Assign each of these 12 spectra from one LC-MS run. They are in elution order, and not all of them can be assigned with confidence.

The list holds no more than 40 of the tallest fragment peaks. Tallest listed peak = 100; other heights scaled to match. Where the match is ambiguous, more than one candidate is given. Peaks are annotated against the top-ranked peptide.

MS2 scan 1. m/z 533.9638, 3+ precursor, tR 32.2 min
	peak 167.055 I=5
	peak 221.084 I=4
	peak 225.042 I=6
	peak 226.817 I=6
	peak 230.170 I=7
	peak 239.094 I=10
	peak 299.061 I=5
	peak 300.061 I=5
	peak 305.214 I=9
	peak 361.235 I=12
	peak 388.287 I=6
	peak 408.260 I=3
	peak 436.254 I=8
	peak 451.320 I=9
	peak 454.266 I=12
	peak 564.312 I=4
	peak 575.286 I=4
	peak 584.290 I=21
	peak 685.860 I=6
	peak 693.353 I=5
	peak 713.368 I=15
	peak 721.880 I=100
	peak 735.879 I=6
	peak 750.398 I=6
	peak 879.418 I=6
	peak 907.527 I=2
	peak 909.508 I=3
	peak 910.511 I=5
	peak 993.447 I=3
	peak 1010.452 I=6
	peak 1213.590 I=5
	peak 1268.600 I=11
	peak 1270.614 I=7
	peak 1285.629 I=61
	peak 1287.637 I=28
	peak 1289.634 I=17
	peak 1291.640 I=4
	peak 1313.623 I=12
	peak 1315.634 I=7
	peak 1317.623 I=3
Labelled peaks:
y1 +K[+304.2071]	451.32
y3(2+) +NR	361.24
y5 +GQ[+0.9840]	907.53
y5(2+)	454.27
b1 +[+304.2071]-M	436.25
b2 +Q	564.31
b3 +E	693.35
b5 +GQ[+0.9840]	879.42
b7(2+) +NR	575.29
a1	408.26
intact tag	305.21
Leading candidate: [+304.2071]-MQEGQ[+0.9840]NRK[+304.2071]
ID confidence: 98%
PTMs: a TMTpro tag on the N-terminus, deamidation on Q5 and a TMTpro tag on K8 | Precursor mass error: -0.0 ppm | Explained intensity: 16% | Observed mass: 1598.870 Da

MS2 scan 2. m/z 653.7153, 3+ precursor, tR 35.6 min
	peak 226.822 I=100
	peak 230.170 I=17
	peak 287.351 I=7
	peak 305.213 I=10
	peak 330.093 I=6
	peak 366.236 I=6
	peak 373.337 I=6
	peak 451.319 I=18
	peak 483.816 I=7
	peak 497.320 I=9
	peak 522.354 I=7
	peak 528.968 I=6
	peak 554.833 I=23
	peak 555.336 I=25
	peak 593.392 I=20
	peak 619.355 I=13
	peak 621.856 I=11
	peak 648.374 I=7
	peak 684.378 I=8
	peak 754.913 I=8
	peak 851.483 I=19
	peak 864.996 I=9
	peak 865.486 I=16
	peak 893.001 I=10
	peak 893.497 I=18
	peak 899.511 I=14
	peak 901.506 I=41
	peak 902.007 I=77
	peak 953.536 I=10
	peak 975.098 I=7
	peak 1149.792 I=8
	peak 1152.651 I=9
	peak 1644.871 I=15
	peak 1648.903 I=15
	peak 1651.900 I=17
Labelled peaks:
y1 +K[+304.2071]	451.32
y2 +A	522.35
y3 +A	593.39
y5 +EE	851.48
b3(2+) +[+304.2071]-K[+304.2071]QQ	497.32
b4(2+) +N[+0.9840]	554.83
b5(2+) +E	619.36
b8(2+) +EAA	754.91
intact tag	305.21
b4(2+) iso1	555.34
Leading candidate: [+304.2071]-K[+304.2071]QQN[+0.9840]EEAAK[+304.2071]
ID confidence: 95%
PTMs: a TMTpro tag on the N-terminus, a TMTpro tag on K1, deamidation on N4 and a TMTpro tag on K9 | Precursor mass error: -0.7 ppm | Explained intensity: 26% | Observed mass: 1958.124 Da

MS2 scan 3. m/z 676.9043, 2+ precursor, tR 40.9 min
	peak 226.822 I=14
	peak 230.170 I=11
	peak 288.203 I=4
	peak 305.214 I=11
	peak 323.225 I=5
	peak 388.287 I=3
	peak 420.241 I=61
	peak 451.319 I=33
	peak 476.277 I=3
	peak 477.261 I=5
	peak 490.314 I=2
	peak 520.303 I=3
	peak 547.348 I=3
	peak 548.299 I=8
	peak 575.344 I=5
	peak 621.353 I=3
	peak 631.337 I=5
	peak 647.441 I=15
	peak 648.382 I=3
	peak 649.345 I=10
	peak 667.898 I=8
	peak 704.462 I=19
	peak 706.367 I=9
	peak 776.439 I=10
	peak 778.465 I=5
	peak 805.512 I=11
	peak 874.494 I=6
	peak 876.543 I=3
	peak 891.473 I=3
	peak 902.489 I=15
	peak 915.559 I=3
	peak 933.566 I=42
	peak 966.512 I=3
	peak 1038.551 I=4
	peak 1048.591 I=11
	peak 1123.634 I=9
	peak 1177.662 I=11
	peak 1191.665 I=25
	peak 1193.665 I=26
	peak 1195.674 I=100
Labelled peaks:
y1 +K[+304.2071]	451.32
y3 +PV	647.44
y4 +G	704.46
y5 +T	805.51
y6 +A	876.54
y7 +G	933.57
b1 +[+304.2071]-N[+0.9840]	420.24
b2 +G	477.26
b3 +A	548.30
b4 +T	649.35
b5 +G	706.37
b7 +PV	902.49
y7-H2O	915.56
b4-H2O	631.34
a3	520.30
a4	621.35
a7	874.49
precursor-H2O(2+)	667.90
intact tag	305.21
Leading candidate: [+304.2071]-N[+0.9840]GATGPVK[+304.2071]
ID confidence: 99%
PTMs: a TMTpro tag on the N-terminus, deamidation on N1 and a TMTpro tag on K8 | Precursor mass error: -1.2 ppm | Explained intensity: 51% | Observed mass: 1351.794 Da

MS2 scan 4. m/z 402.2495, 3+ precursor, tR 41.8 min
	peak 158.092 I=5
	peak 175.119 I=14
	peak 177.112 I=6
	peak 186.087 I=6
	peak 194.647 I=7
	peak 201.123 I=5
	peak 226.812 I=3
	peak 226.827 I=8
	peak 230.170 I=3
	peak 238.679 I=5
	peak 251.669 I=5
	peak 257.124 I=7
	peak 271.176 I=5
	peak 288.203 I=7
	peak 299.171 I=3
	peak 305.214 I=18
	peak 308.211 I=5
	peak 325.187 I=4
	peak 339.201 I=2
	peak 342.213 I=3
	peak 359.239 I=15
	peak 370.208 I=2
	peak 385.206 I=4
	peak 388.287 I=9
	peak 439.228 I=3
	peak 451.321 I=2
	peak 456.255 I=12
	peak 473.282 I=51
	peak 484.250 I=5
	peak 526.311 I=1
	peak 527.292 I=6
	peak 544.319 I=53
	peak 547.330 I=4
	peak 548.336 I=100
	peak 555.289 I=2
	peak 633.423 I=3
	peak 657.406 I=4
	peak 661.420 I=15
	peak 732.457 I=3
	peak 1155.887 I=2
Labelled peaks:
y1 +R	175.12
y2 +I	288.20
y3 +A	359.24
y4 +N	473.28
y5 +A	544.32
y6 +L	657.41
b2 +K[+304.2071]D	548.34
b3 +L	661.42
b4 +A	732.46
y1-NH3	158.09
y2-NH3	271.18
y3-NH3	342.21
y4-NH3	456.26
y5-NH3	527.29
a3	633.42
int(AN)	186.09
int(ANA)	257.12
int(LAN)	299.17
int(LANA)	370.21
intact tag	305.21
Leading candidate: K[+304.2071]DLANAIR
ID confidence: 90%
Competing matches: [+304.2071]-KDLANAIR (prob. 10%)
PTMs: a TMTpro tag on K1 | Precursor mass error: +0.5 ppm | Explained intensity: 80% | Observed mass: 1203.727 Da

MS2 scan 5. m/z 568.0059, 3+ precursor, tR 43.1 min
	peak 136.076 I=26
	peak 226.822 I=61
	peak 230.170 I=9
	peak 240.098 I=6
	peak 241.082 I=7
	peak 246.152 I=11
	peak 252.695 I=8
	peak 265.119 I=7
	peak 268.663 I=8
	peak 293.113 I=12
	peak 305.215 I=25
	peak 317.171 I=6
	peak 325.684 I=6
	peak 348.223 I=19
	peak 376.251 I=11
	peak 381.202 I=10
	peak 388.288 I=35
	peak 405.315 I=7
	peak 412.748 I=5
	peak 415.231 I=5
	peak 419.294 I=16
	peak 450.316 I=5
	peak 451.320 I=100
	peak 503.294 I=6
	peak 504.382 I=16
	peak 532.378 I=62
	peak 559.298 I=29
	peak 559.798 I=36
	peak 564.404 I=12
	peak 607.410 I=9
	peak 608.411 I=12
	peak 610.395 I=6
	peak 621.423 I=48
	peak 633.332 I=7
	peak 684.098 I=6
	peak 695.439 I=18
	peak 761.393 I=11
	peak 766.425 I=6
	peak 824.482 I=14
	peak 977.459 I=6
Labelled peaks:
y1 +K[+304.2071]	451.32
y2 +I	564.40
y3 +G	621.42
b2 +K[+304.2071]V	532.38
b3 +Y	695.44
b3(2+)	348.22
b4 +E	824.48
b4(2+)	412.75
a1	405.32
a2	504.38
int(YE-CO)	265.12
int(YE)	293.11
Y immonium	136.08
intact tag	305.22
Leading candidate: K[+304.2071]VYEEQGIK[+304.2071]
ID confidence: 85%
PTMs: a TMTpro tag on K1 and a TMTpro tag on K9 | Precursor mass error: +0.0 ppm | Explained intensity: 52% | Observed mass: 1700.996 Da

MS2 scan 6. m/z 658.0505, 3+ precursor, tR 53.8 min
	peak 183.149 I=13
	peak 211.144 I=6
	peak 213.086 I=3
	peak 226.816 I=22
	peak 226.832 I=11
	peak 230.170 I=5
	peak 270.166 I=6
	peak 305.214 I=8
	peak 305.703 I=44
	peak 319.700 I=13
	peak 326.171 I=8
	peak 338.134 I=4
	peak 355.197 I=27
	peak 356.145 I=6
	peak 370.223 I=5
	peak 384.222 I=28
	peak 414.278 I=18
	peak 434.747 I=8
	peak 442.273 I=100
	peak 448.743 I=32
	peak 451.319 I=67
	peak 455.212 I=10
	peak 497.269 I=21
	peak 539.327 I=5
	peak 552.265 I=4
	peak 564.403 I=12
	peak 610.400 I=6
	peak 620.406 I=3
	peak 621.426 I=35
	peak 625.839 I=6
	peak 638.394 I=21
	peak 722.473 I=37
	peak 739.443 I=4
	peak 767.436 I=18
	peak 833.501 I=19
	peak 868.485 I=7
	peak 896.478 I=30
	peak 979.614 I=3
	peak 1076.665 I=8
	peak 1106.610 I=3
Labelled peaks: no ion series assigned
Leading candidate: not identified
Observed mass: 1971.130 Da

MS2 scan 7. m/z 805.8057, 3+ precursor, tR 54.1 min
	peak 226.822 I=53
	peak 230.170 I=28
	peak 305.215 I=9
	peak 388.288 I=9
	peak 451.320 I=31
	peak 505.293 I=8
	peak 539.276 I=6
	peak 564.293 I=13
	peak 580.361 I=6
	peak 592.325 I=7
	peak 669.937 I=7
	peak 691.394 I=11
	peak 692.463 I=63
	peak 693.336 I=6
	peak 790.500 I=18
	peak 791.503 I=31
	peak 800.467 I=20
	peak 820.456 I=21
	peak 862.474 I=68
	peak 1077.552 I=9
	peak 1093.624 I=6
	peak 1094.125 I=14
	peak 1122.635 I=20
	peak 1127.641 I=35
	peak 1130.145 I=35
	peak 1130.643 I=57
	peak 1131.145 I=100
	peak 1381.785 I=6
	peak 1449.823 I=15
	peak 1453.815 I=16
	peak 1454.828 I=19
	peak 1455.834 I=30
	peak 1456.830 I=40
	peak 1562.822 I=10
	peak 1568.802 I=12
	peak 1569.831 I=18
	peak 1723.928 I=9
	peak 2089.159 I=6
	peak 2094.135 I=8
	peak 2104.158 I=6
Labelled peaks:
y1 +K[+304.2071]	451.32
y4 +GAL	692.46
y7(2+) +K[+304.2071]VN[+0.9840]	669.94
b3 +[+304.2071]-GSD	564.29
b4 +E	693.34
b7 +LRD	1077.55
b7(2+)	539.28
b10 +K[+304.2071]VN[+0.9840]	1723.93
b10(2+)	862.47
intact tag	305.22
Leading candidate: [+304.2071]-GSDELRDK[+304.2071]VN[+0.9840]GALK[+304.2071]
ID confidence: 70%
Observed mass: 2414.395 Da

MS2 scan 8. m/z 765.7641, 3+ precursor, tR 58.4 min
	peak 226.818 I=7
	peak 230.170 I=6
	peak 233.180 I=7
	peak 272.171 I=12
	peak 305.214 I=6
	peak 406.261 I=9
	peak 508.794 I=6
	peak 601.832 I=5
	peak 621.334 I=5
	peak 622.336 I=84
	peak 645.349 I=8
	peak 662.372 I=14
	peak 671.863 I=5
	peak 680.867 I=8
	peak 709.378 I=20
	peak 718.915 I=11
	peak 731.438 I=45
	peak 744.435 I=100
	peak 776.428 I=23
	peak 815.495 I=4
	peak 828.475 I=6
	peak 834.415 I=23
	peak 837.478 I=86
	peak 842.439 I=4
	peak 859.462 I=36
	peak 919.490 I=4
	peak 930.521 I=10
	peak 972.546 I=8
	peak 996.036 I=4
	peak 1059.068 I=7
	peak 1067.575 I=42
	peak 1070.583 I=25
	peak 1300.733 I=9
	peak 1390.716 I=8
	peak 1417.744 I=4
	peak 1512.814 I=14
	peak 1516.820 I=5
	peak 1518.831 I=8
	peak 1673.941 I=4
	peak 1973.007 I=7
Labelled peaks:
y7	744.44
y8 +N[+0.9840]	859.46
y9 +I	972.55
y11(2+) +GK[+304.2071]	731.44
y13 +PD	1673.94
y13(2+)	837.48
b1 +[+304.2071]-T	406.26
b3 +TD	622.34
b5 +PD	834.42
b7(2+) +GK[+304.2071]	662.37
b8(2+) +I	718.92
b9(2+) +N[+0.9840]	776.43
b12(2+) +GTQ	919.49
y8-NH3	842.44
y13-H2O(2+)	828.48
b14-NH3(2+)	996.04
int(PDGK[+304.2071]I)	815.50
int(PDGK[+304.2071]IN[+0.9840])	930.52
intact tag	305.21
Leading candidate: [+304.2071]-TTDPDGK[+304.2071]IN[+0.9840]GTQLGLR
ID confidence: 90%
PTMs: a TMTpro tag on the N-terminus, a TMTpro tag on K7 and deamidation on N9 | Precursor mass error: -1.0 ppm | Explained intensity: 69% | Observed mass: 2294.270 Da

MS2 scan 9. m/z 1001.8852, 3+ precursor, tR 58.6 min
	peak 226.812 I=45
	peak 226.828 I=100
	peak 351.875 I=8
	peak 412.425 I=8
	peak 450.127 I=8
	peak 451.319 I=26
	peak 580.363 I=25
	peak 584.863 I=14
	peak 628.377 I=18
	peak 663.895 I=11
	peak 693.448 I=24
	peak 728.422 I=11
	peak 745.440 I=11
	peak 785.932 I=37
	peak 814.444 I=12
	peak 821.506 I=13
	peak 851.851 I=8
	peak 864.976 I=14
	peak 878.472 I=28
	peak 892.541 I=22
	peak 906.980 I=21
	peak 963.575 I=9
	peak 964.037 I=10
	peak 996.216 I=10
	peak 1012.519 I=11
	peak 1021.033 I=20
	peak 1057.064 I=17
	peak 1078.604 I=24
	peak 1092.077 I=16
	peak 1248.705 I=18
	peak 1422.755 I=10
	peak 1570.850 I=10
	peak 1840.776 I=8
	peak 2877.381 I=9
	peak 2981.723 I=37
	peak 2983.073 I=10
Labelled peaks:
y1 +K[+304.2071]	451.32
y2 +E	580.36
y3 +L	693.45
y4 +Q	821.51
y5 +A	892.54
y6 +A	963.58
y7 +D	1078.60
y9 +GI	1248.71
b6(2+)	584.86
b7(2+) +S	628.38
b8(2+) +A	663.90
b9(2+) +E	728.42
b10 +N[+0.9840]	1570.85
b10(2+)	785.93
b11(2+) +G	814.44
b12(2+) +Q	878.47
b13(2+) +G	906.98
b15(2+) +ID	1021.03
b17(2+) +AA	1092.08
b15-NH3(2+)	1012.52
precursor-NH3(3+)	996.22
Leading candidate: [+304.2071]-K[+304.2071]GSSSISAEN[+0.9840]GQGIDAAQLEK[+304.2071]
ID confidence: 99%
PTMs: a TMTpro tag on the N-terminus, a TMTpro tag on K1, deamidation on N10 and a TMTpro tag on K21 | Precursor mass error: -0.1 ppm | Explained intensity: 56% | Observed mass: 3002.634 Da

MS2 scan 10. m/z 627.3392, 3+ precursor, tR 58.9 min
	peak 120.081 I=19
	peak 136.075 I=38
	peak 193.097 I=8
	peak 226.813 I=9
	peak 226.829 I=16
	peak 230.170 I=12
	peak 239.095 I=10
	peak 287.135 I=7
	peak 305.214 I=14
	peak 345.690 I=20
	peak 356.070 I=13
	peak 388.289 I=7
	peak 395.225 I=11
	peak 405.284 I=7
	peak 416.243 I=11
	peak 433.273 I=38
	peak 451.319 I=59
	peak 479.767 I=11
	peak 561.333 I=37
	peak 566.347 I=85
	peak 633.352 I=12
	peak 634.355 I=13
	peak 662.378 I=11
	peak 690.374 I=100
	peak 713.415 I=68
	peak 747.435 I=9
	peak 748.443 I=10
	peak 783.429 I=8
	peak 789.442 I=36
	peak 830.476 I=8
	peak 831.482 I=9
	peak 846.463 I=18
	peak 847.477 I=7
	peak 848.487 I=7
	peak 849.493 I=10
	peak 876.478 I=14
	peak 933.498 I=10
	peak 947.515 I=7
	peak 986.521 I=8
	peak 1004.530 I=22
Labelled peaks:
y1 +K[+304.2071]	451.32
y2 +D	566.35
y3 +F	713.42
y4 +Y	876.48
y5 +G	933.50
b1 +[+304.2071]-Q	433.27
b2 +Q	561.33
b3 +E	690.37
b4 +V	789.44
b5 +G	846.46
b6 +T	947.52
b7 +G	1004.53
b7-H2O	986.52
a3	662.38
F immonium	120.08
Y immonium	136.08
intact tag	305.21
Leading candidate: [+304.2071]-QQEVGTGYFDK[+304.2071]
ID confidence: 99%
PTMs: a TMTpro tag on the N-terminus and a TMTpro tag on K11 | Precursor mass error: -0.8 ppm | Explained intensity: 71% | Observed mass: 1878.996 Da

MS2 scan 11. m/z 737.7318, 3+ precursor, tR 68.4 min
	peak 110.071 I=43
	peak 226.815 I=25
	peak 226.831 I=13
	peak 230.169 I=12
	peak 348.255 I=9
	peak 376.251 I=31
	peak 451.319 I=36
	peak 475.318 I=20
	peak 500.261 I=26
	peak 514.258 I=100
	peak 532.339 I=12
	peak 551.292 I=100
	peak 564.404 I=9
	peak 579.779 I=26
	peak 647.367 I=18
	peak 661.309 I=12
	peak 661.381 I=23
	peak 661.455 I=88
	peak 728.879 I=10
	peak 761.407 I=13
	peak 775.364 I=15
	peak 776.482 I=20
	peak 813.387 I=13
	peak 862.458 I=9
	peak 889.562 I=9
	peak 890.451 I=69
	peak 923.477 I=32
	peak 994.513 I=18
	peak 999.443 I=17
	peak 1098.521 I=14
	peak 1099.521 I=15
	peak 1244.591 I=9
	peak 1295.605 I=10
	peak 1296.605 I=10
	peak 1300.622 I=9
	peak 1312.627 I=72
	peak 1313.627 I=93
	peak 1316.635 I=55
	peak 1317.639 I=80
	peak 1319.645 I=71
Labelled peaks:
y1 +K[+304.2071]	451.32
y2 +I	564.40
y3 +P	661.46
y4 +D	776.48
y5 +L	889.56
b2 +[+304.2071]-NI	532.34
b3 +D	647.37
b4 +N	761.41
b5 +E	890.45
b6(2+) +H	514.26
b7(2+) +M	579.78
b8(2+) +Y	661.31
b10(2+) +LD	775.36
a5	862.46
H immonium	110.07
Leading candidate: [+304.2071]-NIDNEHMYLDPIK[+304.2071] at M+1
ID confidence: 99%
PTMs: a TMTpro tag on the N-terminus and a TMTpro tag on K13 | Explained intensity: 38% | Observed mass: 2210.174 Da (M+1 peak)

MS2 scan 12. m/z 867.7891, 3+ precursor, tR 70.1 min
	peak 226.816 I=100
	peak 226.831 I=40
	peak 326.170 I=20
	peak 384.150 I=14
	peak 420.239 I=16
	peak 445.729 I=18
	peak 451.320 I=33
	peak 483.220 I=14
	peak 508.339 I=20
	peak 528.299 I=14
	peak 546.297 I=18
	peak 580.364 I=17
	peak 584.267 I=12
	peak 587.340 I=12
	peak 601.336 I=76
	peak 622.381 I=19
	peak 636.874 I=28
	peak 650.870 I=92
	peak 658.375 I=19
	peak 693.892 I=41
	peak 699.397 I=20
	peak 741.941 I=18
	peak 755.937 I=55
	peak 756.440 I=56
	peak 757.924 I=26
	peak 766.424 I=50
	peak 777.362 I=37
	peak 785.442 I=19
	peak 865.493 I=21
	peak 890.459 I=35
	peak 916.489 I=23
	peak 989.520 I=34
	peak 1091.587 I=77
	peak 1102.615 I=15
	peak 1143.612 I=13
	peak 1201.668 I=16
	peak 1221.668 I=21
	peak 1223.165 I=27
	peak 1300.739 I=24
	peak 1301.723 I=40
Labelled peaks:
y1 +K[+304.2071]	451.32
y2 +G	508.34
y3 +N	622.38
y4 +Y	785.44
y5 +M	916.49
b5	777.36
b6 +L	890.46
b7 +V	989.52
b8 +I	1102.62
Leading candidate: [+304.2071]-GEN[+0.9840]GNLVITPDGNVMYNGK[+304.2071]
ID confidence: 75%
Competing matches: [+304.2071]-GENGN[+0.9840]LVITPDGNVMYNGK[+304.2071] (prob. 15%)
Observed mass: 2600.345 Da

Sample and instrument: The protein sample was treated with trypsin for digestion. What were the spectra measured on? Orbitrap Fusion Lumos.